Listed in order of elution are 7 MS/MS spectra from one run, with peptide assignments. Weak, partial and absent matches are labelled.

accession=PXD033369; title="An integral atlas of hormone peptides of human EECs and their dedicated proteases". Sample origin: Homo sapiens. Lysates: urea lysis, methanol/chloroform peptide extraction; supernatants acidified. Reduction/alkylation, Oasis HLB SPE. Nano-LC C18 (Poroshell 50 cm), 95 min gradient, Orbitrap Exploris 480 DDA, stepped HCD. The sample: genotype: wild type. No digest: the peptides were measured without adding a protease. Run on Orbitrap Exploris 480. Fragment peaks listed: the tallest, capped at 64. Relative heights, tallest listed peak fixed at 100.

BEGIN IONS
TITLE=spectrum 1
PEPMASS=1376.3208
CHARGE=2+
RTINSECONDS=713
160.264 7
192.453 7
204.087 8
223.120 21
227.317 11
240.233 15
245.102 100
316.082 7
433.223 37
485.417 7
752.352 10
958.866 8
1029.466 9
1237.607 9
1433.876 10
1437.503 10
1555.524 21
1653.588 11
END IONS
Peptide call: no peptide assigned

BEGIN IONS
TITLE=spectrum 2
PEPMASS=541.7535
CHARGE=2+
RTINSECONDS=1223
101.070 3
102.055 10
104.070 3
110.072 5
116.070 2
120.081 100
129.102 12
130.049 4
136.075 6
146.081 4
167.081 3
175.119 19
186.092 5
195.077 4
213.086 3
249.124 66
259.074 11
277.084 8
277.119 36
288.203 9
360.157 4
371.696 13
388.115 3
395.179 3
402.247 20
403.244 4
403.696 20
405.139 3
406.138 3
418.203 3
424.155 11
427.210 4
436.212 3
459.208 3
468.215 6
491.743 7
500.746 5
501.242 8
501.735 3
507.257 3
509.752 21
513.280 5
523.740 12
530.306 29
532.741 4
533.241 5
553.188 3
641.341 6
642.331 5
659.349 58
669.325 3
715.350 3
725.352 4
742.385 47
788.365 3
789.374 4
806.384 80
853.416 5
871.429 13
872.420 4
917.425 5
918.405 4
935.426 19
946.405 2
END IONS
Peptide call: FEM[Oxidation]EQNLR
Probability: 0.99
Cleavages seen: 7 of 7
Order not fixed by the main ion series: none
Peaks accounted for: y1 = 175.119, y2 = 288.203, y3 = 402.247, y4 = 530.306, y5 = 659.349, y6 = 806.384, y6^2 = 403.696, y7 = 935.426, y7^2 = 468.215, b2 = 277.119, b3 = 424.155, y4-NH3 = 513.280, y5-H2O = 641.341, y6-CH4SO = 742.385, y6-CH4SO^2 = 371.696, y6-NH3^2 = 395.179, y7-CH4SO = 871.429, y7-H2O = 917.425, y7-NH3 = 918.405, y7-H2O^2 = 459.208, b3-CH4SO = 360.157, a2 = 249.124, p-CH4SO^2 = 509.752, p-H2O^2 = 532.741, p-NH3^2 = 533.241, internal-EM[Oxidation]-H2O = 259.074, internal-EM[Oxidation] = 277.084, immonium Q = 101.070, immonium E = 102.055, immonium F = 120.081

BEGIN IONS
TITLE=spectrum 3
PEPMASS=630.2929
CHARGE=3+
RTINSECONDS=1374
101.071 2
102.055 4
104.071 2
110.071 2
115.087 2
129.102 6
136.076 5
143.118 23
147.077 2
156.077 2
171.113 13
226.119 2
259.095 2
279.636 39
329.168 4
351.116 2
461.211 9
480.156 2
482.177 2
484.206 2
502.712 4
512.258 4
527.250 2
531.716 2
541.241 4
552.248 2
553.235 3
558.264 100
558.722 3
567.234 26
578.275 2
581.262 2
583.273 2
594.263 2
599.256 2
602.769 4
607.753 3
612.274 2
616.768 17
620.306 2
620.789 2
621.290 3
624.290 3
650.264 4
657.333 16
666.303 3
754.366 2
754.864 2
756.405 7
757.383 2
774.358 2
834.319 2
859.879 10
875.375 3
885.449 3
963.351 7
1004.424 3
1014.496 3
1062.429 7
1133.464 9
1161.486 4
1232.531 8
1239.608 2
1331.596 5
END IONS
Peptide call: TGQDRVVALVDM[Oxidation]DC[Carbamidomethyl]FF
Probability: 0.90
Cleavages seen: 4 of 15
Order not fixed by the main ion series: T1-R5, L9-F16
Peaks accounted for: y8 = 1062.429, y9 = 1133.464, y10 = 1232.531, y11 = 1331.596, b5 = 558.264, b5^2 = 279.636, b6 = 657.333, b6^2 = 329.168, b7 = 756.405, b5-NH3 = 541.241, p-H2O^3 = 624.290, internal-VA-CO = 143.118, internal-VA = 171.113, immonium Q = 101.071

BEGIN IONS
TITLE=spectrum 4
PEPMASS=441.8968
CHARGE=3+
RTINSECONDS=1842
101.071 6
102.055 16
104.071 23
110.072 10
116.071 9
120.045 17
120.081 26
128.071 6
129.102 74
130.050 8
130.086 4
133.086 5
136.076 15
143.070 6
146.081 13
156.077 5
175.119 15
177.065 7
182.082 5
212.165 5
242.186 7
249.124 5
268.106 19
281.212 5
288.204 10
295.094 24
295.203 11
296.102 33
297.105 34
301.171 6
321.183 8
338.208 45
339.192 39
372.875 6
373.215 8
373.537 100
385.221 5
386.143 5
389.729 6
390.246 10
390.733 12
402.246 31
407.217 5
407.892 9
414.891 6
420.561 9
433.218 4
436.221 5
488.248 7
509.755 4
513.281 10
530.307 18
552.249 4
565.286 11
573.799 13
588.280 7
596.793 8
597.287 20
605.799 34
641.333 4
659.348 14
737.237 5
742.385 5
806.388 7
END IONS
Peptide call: IKFEM[Oxidation]EQNLR
Probability: 0.99
Cleavages seen: 8 of 9
Order not fixed by the main ion series: F3-E4
Peaks accounted for: y1 = 175.119, y2 = 288.204, y3 = 402.246, y4 = 530.307, y5 = 659.348, y6 = 806.388, y9^2 = 605.799, b2 = 242.186, y3-NH3 = 385.221, y4-NH3 = 513.281, y5-H2O = 641.333, y6-CH4SO = 742.385, y9-CH4SO^2 = 573.799, y9-H2O^2 = 596.793, y9-NH3^2 = 597.287, p-CH4SO^3 = 420.561, p-NH3^3 = 436.221, internal-KFEM[Oxidation] = 552.249, immonium Q = 101.071, immonium E = 102.055, immonium F = 120.081

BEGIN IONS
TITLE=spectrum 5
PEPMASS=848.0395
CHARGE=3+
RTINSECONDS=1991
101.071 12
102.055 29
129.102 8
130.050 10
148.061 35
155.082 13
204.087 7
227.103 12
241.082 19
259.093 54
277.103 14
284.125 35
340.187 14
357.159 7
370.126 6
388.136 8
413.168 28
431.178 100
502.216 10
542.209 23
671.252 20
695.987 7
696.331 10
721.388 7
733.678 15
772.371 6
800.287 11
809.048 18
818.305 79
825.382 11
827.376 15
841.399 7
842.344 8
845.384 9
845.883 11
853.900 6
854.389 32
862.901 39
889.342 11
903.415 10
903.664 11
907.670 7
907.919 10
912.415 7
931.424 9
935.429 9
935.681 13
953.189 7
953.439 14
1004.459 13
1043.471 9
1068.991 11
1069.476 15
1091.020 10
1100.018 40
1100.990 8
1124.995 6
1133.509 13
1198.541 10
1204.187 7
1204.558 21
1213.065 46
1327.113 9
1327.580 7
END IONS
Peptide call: LPEPMQESKAEGNNQAPGEEEEE
Probability: 0.90
Cleavages seen: 8 of 22
Order not fixed by the main ion series: L1-E3, P4-E7, K9-Q15, P17-E19
Peaks accounted for: y1 = 148.061, y2 = 277.103, y7 = 818.305, y8 = 889.342, b3 = 340.187, b7 = 825.382, b8 = 912.415, b15^2 = 827.376, b16^2 = 862.901, b19^2 = 1004.459, b21^2 = 1133.509, y1-H2O = 130.050, y2-H2O = 259.093, y3-H2O = 388.136, y7-H2O = 800.287, b16-H2O^2 = 853.900, b16-NH3^2 = 854.389, b18-NH3^2 = 931.424, b21-NH3^2 = 1124.995, internal-PGE = 284.125, internal-PMQ = 357.159, internal-PGEE = 413.168, internal-PGEEE = 542.209, internal-PGEEEE = 671.252, immonium Q = 101.071, immonium E = 102.055

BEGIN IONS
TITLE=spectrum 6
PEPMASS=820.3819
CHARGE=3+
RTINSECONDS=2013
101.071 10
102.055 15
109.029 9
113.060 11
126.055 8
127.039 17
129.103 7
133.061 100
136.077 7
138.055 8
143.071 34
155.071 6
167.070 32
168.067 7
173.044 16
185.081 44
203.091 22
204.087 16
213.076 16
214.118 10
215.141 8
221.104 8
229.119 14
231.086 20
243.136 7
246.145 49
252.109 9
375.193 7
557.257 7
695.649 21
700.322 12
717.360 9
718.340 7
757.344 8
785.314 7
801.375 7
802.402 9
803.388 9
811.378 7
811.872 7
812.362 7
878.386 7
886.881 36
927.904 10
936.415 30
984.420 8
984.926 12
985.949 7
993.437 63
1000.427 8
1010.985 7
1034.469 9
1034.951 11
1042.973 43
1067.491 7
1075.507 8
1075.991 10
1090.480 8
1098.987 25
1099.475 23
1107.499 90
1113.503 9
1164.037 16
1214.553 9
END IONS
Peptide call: NHKEEM[Oxidation]SQLTGQNSGDVNVEIN
Probability: 0.99
Cleavages seen: 13 of 21
Order not fixed by the main ion series: N1-H2, K3-Q8, G11-Q12, S14-G15
Peaks accounted for: y1 = 133.061, y2 = 246.145, y3 = 375.193, y7 = 802.402, b2 = 252.109, b8 = 1000.427, b9 = 1113.503, b9^2 = 557.257, b10 = 1214.553, b12^2 = 700.322, b13^2 = 757.344, b16^2 = 886.881, b17^2 = 936.415, b18^2 = 993.437, b19^2 = 1042.973, b20^2 = 1107.499, b21^2 = 1164.037, y2-NH3 = 229.119, b17-NH3^2 = 927.904, b18-H2O^2 = 984.420, b18-NH3^2 = 984.926, b19-NH3^2 = 1034.469, b20-NH3^2 = 1098.987, internal-VN = 214.118, internal-LT = 215.141, internal-EI = 243.136, immonium Q = 101.071, immonium E = 102.055

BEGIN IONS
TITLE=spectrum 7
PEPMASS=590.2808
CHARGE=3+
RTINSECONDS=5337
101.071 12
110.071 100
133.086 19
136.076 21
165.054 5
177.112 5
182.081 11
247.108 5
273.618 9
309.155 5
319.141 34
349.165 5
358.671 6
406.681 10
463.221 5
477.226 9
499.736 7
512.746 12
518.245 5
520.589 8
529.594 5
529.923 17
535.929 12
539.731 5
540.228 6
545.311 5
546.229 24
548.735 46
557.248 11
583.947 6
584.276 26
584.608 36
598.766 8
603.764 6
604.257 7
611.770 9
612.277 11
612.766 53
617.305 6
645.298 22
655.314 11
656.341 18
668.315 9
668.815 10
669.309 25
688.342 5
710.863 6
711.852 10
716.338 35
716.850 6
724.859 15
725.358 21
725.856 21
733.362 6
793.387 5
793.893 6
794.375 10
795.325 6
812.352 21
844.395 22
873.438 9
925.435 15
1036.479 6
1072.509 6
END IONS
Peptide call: no peptide assigned